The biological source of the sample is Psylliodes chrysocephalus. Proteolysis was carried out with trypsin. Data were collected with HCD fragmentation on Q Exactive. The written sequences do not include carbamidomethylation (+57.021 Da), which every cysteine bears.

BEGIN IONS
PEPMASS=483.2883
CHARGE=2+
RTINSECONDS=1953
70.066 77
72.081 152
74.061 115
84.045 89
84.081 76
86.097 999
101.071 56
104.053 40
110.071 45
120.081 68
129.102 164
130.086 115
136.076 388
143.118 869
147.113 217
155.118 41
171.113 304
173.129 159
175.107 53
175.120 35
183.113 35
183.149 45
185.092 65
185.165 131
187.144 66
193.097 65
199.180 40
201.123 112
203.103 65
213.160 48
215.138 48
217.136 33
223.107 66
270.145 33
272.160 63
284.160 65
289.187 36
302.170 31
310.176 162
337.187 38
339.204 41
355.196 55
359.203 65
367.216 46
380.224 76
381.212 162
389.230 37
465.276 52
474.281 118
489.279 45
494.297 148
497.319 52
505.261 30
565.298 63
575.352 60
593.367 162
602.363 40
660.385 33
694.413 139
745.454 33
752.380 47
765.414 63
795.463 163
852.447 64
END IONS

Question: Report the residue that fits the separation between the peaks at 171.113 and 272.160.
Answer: Gap 101.047: threonine (T), residue mass 101.048.

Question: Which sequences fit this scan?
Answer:
#1 GLTTVIAYK, 0.99

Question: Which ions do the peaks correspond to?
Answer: 72.081 is imm. V; 74.061 is imm. T; 84.081 is imm. K-NH3; 86.097 is imm. L/I; 129.102 is y1-H2O; 130.086 is y1-NH3; 136.076 is imm. Y; 143.118 is a2; 147.113 is y1; 171.113 is b2; 173.129 is internal TV-CO; 175.107 is internal TT-CO; 183.113 is internal TV-H2O; 185.092 is internal TT-H2O; 185.165 is internal VI-CO; 187.144 is internal LT-CO; 201.123 is internal TV; 203.103 is internal TT; 213.160 is internal VI; 215.138 is internal LT; 272.160 is b3; 284.160 is internal TTV-H2O; 302.170 is internal TTV; 310.176 is y2; 355.196 is b4-H2O; 381.212 is y3; 389.230 is y7-H2O^2; 474.281 is parent-H2O^2; 494.297 is y4; 593.367 is y5; 694.413 is y6; 795.463 is y7

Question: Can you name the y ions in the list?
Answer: y1, y2, y3, y4, y5, y6 and y7.

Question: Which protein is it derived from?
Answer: Isopentenyl diphosphate synthase (ids3, A0A140AZ60), residues 108 to 116.

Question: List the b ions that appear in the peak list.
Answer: b2 and b3.